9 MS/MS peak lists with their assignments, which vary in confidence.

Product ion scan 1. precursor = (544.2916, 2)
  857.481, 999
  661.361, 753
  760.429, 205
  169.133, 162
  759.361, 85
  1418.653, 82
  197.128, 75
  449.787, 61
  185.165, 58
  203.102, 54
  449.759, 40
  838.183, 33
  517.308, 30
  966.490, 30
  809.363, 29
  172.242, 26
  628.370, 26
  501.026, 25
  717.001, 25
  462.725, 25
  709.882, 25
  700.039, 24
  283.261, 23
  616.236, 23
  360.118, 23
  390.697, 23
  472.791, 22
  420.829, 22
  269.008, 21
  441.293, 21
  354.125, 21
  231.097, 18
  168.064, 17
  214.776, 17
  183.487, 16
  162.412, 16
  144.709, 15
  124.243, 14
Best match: TEPVGSSALAR
Confidence: 90%
Alternatives: none close
Explained intensity: 72%
Backbone bonds with an ion: 4 of 10
Precursor neutral mass: 1086.569 Da
Marked peaks:
  857.481, 999 y9
  661.361, 753 y7
  760.429, 205 y8
  169.133, 162 int. PV-28
  759.361, 85 ?
  1418.653, 82 ?
  197.128, 75 int. PV
  449.787, 61 ?
  185.165, 58 ?
  203.102, 54 a2
  449.759, 40 ?
  838.183, 33 ?
  517.308, 30 y5
  966.490, 30 ?
  809.363, 29 ?
  172.242, 26 ?
  628.370, 26 ?
  501.026, 25 ?
  717.001, 25 ?
  462.725, 25 ?
  709.882, 25 ?
  700.039, 24 ?
  283.261, 23 ?
  616.236, 23 ?
  360.118, 23 ?
  390.697, 23 ?
  472.791, 22 ?
  420.829, 22 ?
  269.008, 21 ?
  441.293, 21 ?
  354.125, 21 ?
  231.097, 18 b2
  168.064, 17 ?
  214.776, 17 ?
  183.487, 16 ?
  162.412, 16 ?
  144.709, 15 ?
  124.243, 14 ?

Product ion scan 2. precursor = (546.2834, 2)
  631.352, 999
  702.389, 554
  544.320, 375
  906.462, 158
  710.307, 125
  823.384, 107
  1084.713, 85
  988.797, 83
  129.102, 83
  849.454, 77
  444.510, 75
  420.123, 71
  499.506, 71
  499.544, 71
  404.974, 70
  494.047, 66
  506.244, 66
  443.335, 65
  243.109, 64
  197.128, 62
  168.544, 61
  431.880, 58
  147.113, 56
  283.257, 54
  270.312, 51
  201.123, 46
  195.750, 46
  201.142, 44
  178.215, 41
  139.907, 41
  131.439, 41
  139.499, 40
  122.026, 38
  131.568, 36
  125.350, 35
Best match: GANFASGAAGIR
Confidence: 90%
Alternatives: none close
Explained intensity: 52%
Backbone bonds with an ion: 4 of 11
Precursor neutral mass: 1090.552 Da
Marked peaks:
  631.352, 999 y7
  702.389, 554 y8
  544.320, 375 y6
  906.462, 158 ?
  710.307, 125 ?
  823.384, 107 ?
  1084.713, 85 ?
  988.797, 83 ?
  129.102, 83 ?
  849.454, 77 y9
  444.510, 75 ?
  420.123, 71 ?
  499.506, 71 ?
  499.544, 71 ?
  404.974, 70 ?
  494.047, 66 ?
  506.244, 66 ?
  443.335, 65 ?
  243.109, 64 b3
  197.128, 62 ?
  168.544, 61 ?
  431.880, 58 ?
  147.113, 56 ?
  283.257, 54 ?
  270.312, 51 ?
  201.123, 46 ?
  195.750, 46 ?
  201.142, 44 ?
  178.215, 41 ?
  139.907, 41 ?
  131.439, 41 ?
  139.499, 40 ?
  122.026, 38 ?
  131.568, 36 ?
  125.350, 35 ?

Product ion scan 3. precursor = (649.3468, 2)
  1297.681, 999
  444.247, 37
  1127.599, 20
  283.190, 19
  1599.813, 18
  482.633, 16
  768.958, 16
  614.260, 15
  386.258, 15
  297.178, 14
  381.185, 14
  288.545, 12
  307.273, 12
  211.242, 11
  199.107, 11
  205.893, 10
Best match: AVSSVGETAHAIR
Confidence: 60%
Alternatives: none of these [40%]
Precursor neutral mass: 1296.679 Da
Marked peaks:
  1297.681, 999 precursor
  444.247, 37 b5
  1127.599, 20 y11
  283.190, 19 ?
  1599.813, 18 ?
  482.633, 16 ?
  768.958, 16 ?
  614.260, 15 ?
  386.258, 15 ?
  297.178, 14 ?
  381.185, 14 ?
  288.545, 12 ?
  307.273, 12 ?
  211.242, 11 ?
  199.107, 11 ?
  205.893, 10 ?

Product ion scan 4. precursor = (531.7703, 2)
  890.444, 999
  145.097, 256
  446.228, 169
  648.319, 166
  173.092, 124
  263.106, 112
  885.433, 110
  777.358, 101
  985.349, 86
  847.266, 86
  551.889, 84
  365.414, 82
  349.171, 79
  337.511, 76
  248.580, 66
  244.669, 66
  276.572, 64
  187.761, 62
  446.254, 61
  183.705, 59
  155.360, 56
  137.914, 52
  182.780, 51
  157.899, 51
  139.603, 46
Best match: TALEDLASDK
Confidence: 90%
Alternatives: none close
Explained intensity: 55%
Backbone bonds with an ion: 4 of 9
Precursor neutral mass: 1061.526 Da
Marked peaks:
  890.444, 999 y8
  145.097, 256 a2
  446.228, 169 ?
  648.319, 166 y6
  173.092, 124 b2
  263.106, 112 ?
  885.433, 110 ?
  777.358, 101 y7
  985.349, 86 ?
  847.266, 86 ?
  551.889, 84 ?
  365.414, 82 ?
  349.171, 79 y3
  337.511, 76 ?
  248.580, 66 ?
  244.669, 66 ?
  276.572, 64 ?
  187.761, 62 ?
  446.254, 61 ?
  183.705, 59 ?
  155.360, 56 ?
  137.914, 52 ?
  182.780, 51 ?
  157.899, 51 ?
  139.603, 46 ?

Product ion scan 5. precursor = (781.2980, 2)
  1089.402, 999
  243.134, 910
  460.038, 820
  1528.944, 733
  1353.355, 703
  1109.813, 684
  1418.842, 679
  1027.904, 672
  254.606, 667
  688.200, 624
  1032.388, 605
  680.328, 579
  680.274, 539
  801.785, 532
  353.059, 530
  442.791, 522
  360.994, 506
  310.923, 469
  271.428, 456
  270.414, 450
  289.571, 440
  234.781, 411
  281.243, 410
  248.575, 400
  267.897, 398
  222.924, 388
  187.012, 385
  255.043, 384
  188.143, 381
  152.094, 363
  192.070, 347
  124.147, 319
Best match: LEDDGPDDDDDGQR
Confidence: 60%
Alternatives: none of these [40%]
Precursor neutral mass: 1560.581 Da
Marked peaks:
  1089.402, 999 y10
  243.134, 910 b2
  460.038, 820 ?
  1528.944, 733 ?
  1353.355, 703 ?
  1109.813, 684 ?
  1418.842, 679 ?
  1027.904, 672 ?
  254.606, 667 ?
  688.200, 624 ?
  1032.388, 605 y9
  680.328, 579 ?
  680.274, 539 ?
  801.785, 532 ?
  353.059, 530 ?
  442.791, 522 ?
  360.994, 506 ?
  310.923, 469 ?
  271.428, 456 ?
  270.414, 450 ?
  289.571, 440 ?
  234.781, 411 ?
  281.243, 410 ?
  248.575, 400 ?
  267.897, 398 ?
  222.924, 388 ?
  187.012, 385 ?
  255.043, 384 ?
  188.143, 381 ?
  152.094, 363 ?
  192.070, 347 ?
  124.147, 319 ?

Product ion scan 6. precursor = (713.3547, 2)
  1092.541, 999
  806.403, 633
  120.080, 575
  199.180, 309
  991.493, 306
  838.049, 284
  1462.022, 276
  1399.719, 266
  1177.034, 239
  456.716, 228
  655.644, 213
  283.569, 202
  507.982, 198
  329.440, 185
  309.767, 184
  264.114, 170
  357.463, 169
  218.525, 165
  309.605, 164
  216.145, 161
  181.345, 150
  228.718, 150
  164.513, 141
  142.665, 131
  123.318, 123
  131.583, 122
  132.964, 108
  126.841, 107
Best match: VSFTGQGETQLMK
Confidence: 90%
Alternatives: none close
Explained intensity: 36%
Backbone bonds with an ion: 3 of 12
Precursor neutral mass: 1424.695 Da
Marked peaks:
  1092.541, 999 y10
  806.403, 633 y7
  120.080, 575 imm F
  199.180, 309 ?
  991.493, 306 y9
  838.049, 284 ?
  1462.022, 276 ?
  1399.719, 266 ?
  1177.034, 239 ?
  456.716, 228 ?
  655.644, 213 ?
  283.569, 202 ?
  507.982, 198 ?
  329.440, 185 ?
  309.767, 184 ?
  264.114, 170 ?
  357.463, 169 ?
  218.525, 165 ?
  309.605, 164 ?
  216.145, 161 ?
  181.345, 150 ?
  228.718, 150 ?
  164.513, 141 ?
  142.665, 131 ?
  123.318, 123 ?
  131.583, 122 ?
  132.964, 108 ?
  126.841, 107 ?

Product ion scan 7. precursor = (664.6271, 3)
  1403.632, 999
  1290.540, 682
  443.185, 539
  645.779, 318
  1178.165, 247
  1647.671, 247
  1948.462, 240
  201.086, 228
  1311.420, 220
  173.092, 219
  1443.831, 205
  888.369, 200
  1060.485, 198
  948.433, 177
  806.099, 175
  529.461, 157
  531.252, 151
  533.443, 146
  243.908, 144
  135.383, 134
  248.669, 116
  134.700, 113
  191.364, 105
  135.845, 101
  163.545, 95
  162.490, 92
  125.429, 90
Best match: AEDSSVIDDSSDEHASLSK
Confidence: 60%
Alternatives: none of these [40%]
Precursor neutral mass: 1990.859 Da
Marked peaks:
  1403.632, 999 y13
  1290.540, 682 y12
  443.185, 539 ?
  645.779, 318 y12^2+
  1178.165, 247 ?
  1647.671, 247 ?
  1948.462, 240 ?
  201.086, 228 b2
  1311.420, 220 ?
  173.092, 219 a2
  1443.831, 205 ?
  888.369, 200 ?
  1060.485, 198 y10
  948.433, 177 ?
  806.099, 175 ?
  529.461, 157 ?
  531.252, 151 ?
  533.443, 146 ?
  243.908, 144 ?
  135.383, 134 ?
  248.669, 116 ?
  134.700, 113 ?
  191.364, 105 ?
  135.845, 101 ?
  163.545, 95 ?
  162.490, 92 ?
  125.429, 90 ?

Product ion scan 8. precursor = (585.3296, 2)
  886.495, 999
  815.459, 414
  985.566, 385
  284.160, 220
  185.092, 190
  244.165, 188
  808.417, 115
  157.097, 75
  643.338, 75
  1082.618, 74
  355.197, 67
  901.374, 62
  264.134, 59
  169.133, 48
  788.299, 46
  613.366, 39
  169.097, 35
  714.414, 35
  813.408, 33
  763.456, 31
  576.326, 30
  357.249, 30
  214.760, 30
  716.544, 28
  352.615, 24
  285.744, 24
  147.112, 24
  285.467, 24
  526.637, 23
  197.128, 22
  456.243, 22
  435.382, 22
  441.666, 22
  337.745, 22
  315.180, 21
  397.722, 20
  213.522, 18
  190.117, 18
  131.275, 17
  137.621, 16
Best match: SPVATTQQLPK
Confidence: 99%
Alternatives: none close
Explained intensity: 79%
Backbone bonds with an ion: 9 of 10
Precursor neutral mass: 1168.645 Da
Marked peaks:
  886.495, 999 y8
  815.459, 414 y7
  985.566, 385 y9
  284.160, 220 b3
  185.092, 190 b2
  244.165, 188 y2
  808.417, 115 ?
  157.097, 75 a2
  643.338, 75 ?
  1082.618, 74 y10
  355.197, 67 b4
  901.374, 62 ?
  264.134, 59 ?
  169.133, 48 int. PV-28
  788.299, 46 ?
  613.366, 39 y5
  169.097, 35 ?
  714.414, 35 y6
  813.408, 33 b8
  763.456, 31 ?
  576.326, 30 precursor-18^2+
  357.249, 30 y3
  214.760, 30 ?
  716.544, 28 ?
  352.615, 24 ?
  285.744, 24 ?
  147.112, 24 y1
  285.467, 24 ?
  526.637, 23 ?
  197.128, 22 int. PV
  456.243, 22 b5
  435.382, 22 ?
  441.666, 22 ?
  337.745, 22 ?
  315.180, 21 ?
  397.722, 20 ?
  213.522, 18 ?
  190.117, 18 ?
  131.275, 17 ?
  137.621, 16 ?

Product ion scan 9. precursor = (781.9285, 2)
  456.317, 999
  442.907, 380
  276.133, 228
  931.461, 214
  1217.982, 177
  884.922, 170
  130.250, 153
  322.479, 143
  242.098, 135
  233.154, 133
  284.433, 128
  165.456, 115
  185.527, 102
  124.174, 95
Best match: FAGLSEIM[Oxidation]EIPVLK
Confidence: 60%
Alternatives: none of these [40%]
Precursor neutral mass: 1561.842 Da
Marked peaks:
  456.317, 999 y4
  442.907, 380 ?
  276.133, 228 b3
  931.461, 214 ?
  1217.982, 177 ?
  884.922, 170 ?
  130.250, 153 ?
  322.479, 143 ?
  242.098, 135 ?
  233.154, 133 ?
  284.433, 128 ?
  165.456, 115 ?
  185.527, 102 ?
  124.174, 95 ?

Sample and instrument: The sample originates from Arabidopsis thaliana. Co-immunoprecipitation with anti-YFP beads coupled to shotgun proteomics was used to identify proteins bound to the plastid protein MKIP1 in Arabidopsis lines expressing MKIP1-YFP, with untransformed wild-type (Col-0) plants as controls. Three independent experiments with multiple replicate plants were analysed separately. Peptides were produced with trypsin as the protease. Source instrument: Q Exactive. Charge deconvolution was applied to those fragments whose charge was readable.